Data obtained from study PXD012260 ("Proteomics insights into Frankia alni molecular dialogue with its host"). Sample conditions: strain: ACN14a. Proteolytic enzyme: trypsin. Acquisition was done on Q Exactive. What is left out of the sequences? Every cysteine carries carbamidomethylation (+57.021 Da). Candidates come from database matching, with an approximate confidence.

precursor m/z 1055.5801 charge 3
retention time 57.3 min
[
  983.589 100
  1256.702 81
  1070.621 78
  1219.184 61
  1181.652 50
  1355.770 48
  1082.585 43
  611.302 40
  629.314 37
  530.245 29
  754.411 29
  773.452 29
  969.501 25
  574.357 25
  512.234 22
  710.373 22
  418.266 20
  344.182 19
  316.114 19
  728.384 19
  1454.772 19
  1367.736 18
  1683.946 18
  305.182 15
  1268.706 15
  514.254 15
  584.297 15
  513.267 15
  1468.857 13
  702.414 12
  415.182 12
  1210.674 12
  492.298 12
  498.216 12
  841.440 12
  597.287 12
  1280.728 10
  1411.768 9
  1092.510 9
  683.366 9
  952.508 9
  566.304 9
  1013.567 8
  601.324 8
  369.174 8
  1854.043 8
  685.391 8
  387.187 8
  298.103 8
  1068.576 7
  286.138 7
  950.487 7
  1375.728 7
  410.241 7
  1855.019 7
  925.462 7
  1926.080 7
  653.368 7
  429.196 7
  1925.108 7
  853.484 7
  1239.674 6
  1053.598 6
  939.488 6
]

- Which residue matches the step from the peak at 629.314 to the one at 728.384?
  The spacing of 99.070 matches valine (V), whose residue mass is 99.068.

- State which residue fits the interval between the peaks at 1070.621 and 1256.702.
  Observed difference: 186.081. Matching residue: tryptophan (W). Residue mass: 186.079.

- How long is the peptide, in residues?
  31 residues.

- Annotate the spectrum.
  [(305.182, "y3"), (418.266, "y4"), (574.357, "y6"), (702.414, "y7"), (773.452, "y8"), (983.589, "y10"), (492.298, "y10++"), (1070.621, "y11"), (1256.702, "y12"), (1355.770, "y13"), (1468.857, "y14"), (1683.946, "y16"), (1854.043, "y18"), (1219.184, "y24++"), (1268.706, "y25++"), (344.182, "b3"), (530.245, "b5"), (629.314, "b6"), (728.384, "b7"), (685.391, "y7-NH3"), (1053.598, "y11-NH3"), (1239.674, "y12-NH3"), (1210.674, "y24-NH3++"), (512.234, "b5-H2O"), (611.302, "b6-H2O"), (710.373, "b7-H2O"), (601.324, "a6"), (286.138, "internal ADV"), (298.103, "internal EAD-H2O"), (316.114, "internal EAD"), (410.241, "internal PIAQ"), (415.182, "internal EADV"), (429.196, "internal IEAD"), (513.267, "internal PASEK")]

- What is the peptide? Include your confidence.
  TIEADVVPASEKAGISQIVWSPIAQGVLTGK
Match probability: 0.99